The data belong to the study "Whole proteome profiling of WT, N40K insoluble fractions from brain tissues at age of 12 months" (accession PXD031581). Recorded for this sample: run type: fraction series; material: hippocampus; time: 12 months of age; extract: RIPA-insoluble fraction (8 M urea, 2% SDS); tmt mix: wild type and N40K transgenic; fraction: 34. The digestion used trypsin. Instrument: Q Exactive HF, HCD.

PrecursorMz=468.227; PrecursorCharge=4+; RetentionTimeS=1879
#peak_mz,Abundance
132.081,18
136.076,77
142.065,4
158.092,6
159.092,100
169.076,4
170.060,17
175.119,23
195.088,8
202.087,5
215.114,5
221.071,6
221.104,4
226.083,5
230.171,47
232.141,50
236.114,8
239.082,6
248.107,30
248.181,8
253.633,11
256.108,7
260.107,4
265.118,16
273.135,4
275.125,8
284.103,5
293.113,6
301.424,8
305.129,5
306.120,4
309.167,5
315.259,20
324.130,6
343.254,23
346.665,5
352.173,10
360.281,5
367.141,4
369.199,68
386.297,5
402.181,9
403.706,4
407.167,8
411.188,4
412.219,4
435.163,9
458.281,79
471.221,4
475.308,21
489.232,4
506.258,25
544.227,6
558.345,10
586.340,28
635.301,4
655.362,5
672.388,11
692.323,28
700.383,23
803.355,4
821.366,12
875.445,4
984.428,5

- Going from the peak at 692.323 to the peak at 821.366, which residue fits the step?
  A residue mass of 129.043, that of glutamate (E), matches the observed gap of 129.043.

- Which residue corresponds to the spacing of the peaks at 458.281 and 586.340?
  The separation is 128.059, consistent with glutamine (Q) at residue mass 128.059.

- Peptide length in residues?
  13 residues.

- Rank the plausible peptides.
    (+229.16)-IDQNWYEGEHHGR [secure, 99%]

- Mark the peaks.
  175.119	y1
232.141	y2
369.199	y3
506.258	y4
253.633	y4++
635.301	y5
692.323	y6
346.665	y6++
821.366	y7
411.188	y7++
984.428	y8
343.254	b1
458.281	b2
586.340	b3
700.383	b4
158.092	y1-NH3
215.114	y2-NH3
352.173	y3-NH3
489.232	y4-NH3
803.355	y7-H2O
402.181	y7-H2O++
315.259	a1
558.345	a3
672.388	a4
195.088	int HG
265.118	int YE-CO
275.125	int HH
293.113	int YE
306.120	int GEH-H2O
324.130	int GEH
136.076	Imm-Y
159.092	Imm-W
230.171	intact tag

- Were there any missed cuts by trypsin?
  Missed cleavages: none.

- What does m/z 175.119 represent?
  It is y1 at m/z 175.119: the last residue (R), charge 1+.